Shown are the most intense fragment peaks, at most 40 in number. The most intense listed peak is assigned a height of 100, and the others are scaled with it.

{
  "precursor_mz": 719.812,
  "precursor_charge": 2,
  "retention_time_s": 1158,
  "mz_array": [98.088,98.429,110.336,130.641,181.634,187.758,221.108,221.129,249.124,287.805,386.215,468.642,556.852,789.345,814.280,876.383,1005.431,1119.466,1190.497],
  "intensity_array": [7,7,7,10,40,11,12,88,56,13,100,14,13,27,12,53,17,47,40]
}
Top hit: TFANESSNSDPNR - confident, 99%
PTMs: none
Formula: C57H87N19O25
Monoisotopic mass: 1437.6120 Da
Intensity explained: 74%
Precursor neutral mass: 1437.609 Da
Peak annotations: a2 221.13, b2 249.12, y3 386.22, y7 789.35, y8 876.38, y9 1005.43, y10 1119.47, y11 1190.50

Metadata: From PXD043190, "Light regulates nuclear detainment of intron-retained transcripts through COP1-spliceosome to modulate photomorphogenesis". Organism(s): Arabidopsis thaliana. Recorded for this sample: genotype: DCS1 overexpression (YFP tag); treatment: immunoprecipitation bait DCS1 (YFP tag). The enzyme used for digestion was trypsin. The instrument in this experiment was Orbitrap Fusion; ions were fragmented by HCD.